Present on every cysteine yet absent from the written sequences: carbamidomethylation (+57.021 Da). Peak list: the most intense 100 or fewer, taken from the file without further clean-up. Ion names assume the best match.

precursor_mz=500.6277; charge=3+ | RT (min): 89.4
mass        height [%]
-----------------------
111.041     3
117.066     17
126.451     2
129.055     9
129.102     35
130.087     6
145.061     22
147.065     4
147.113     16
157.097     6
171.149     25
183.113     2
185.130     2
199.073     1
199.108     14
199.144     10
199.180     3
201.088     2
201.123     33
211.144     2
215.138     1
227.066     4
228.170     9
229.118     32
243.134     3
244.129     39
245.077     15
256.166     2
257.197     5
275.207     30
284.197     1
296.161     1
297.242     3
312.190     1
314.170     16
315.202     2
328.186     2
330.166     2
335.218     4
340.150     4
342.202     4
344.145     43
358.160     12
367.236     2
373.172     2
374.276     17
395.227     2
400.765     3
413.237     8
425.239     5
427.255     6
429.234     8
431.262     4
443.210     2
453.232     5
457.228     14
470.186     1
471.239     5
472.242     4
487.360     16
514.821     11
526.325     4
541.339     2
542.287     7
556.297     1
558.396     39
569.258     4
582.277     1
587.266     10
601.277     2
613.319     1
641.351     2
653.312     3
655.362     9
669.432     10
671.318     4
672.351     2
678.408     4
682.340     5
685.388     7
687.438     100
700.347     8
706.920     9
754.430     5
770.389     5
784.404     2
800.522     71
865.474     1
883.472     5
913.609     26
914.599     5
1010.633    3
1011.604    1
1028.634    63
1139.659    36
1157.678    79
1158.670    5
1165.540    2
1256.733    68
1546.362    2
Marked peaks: a2+ at 117.066, y1-H2O+ at 129.102, y1-NH3+ at 130.087, b2+ at 145.061, y1+ at 147.113, int(GV) at 157.097, int(VV-CO) at 171.149, int(AL) at 185.130, int(VV) at 199.144, int(EA) at 201.088, int(VE-CO) at 201.123, int(IE-CO) at 215.138, int(ED-H2O) at 227.066, int(VK) at 228.170, int(VE) at 229.118, int(IE) at 243.134, b3+ at 244.129, int(ED) at 245.077, int(GVV) at 256.166, y2-H2O+ at 257.197, y2+ at 275.207, int(ALV) at 284.197, int(IEA-H2O) at 296.161, int(IEA) at 314.170, int(VVE) at 328.186, y6-H2O++ at 335.218, int(EDL-H2O) at 340.150, int(DLI) at 342.202, int(VED) at 344.145, int(EDL) at 358.160, y3+ at 374.276, y7++ at 400.765, int(EALV) at 413.237, int(LIEA) at 427.255, int(VVED) at 443.210, int(VEDL) at 457.228, y4+ at 487.360, y9++ at 514.821, y5+ at 558.396, b6-H2O+ at 569.258, b6+ at 587.266, y6-H2O+ at 669.432, a7+ at 672.351, y12++ at 678.408, b7-H2O+ at 682.340, y6+ at 687.438, b7+ at 700.347, y13++ at 706.920, y7+ at 800.522, y8+ at 913.609, y9-NH3+ at 1011.604, y9+ at 1028.634, y10-H2O+ at 1139.659, y10+ at 1157.678, y11+ at 1256.733
Putative peptide: SGVVEDLIEALVKK
Confidence: 0.99
Error: +0.4 ppm
Bonds covered: 13 of 13
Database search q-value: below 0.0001
Protein match: ubiquitinyl hydrolase 1 (SMACR_02643, A0A8S9A397)
Taxon: Sordaria macrospora
Neutral mass: 1498.861 Da

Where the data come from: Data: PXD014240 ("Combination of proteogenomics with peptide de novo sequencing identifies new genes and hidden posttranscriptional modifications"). Taxonomy: Sordaria macrospora. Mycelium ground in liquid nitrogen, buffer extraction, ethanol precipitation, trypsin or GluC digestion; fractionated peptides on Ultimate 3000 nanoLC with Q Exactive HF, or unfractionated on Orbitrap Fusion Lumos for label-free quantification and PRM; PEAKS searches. Protease: trypsin.